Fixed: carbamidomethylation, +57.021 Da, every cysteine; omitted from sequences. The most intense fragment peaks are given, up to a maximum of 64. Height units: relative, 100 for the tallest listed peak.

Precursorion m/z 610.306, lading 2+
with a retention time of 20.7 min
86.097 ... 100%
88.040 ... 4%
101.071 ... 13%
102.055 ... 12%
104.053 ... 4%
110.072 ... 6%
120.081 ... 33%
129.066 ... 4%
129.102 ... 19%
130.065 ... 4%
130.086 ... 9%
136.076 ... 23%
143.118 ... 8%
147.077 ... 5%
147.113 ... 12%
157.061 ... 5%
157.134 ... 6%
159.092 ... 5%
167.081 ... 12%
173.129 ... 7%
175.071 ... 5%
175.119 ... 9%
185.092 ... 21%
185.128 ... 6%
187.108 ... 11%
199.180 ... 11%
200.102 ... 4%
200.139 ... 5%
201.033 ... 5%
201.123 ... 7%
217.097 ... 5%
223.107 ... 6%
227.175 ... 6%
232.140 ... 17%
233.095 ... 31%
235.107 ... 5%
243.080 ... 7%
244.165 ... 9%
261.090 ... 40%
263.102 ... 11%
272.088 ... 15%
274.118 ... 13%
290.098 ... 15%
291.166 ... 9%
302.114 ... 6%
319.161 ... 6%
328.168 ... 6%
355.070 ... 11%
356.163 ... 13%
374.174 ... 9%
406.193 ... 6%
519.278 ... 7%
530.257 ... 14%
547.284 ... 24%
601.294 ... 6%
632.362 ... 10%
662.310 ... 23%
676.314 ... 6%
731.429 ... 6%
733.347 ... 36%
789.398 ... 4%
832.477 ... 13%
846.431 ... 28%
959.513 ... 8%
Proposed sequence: EMILADSVEGR
Est. probability: 0.99
Modifications: none | Cleavages seen: 7 of 10 | Neutral mass: 1218.597 Da | Order not fixed by the main ion series: E1-M2, S7-E9
Peak identities: 86.097 = imm. L/I, 88.040 = imm. D, 102.055 = a1, 104.053 = imm. M, 157.134 = internal LA-CO, 175.119 = y1, 185.128 = internal LA, 187.108 = internal SV, 199.180 = internal IL-CO, 227.175 = internal IL, 232.140 = y2, 233.095 = a2, 243.080 = b2-H2O, 261.090 = b2, 356.163 = b3-H2O, 374.174 = b3, 530.257 = y5-NH3, 547.284 = y5, 601.294 = parent-H2O²⁺, 662.310 = y6, 733.347 = y7, 846.431 = y8, 959.513 = y9

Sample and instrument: Proteins were digested with trypsin. Fragmentation was carried out by HCD, with Q Exactive as the instrument.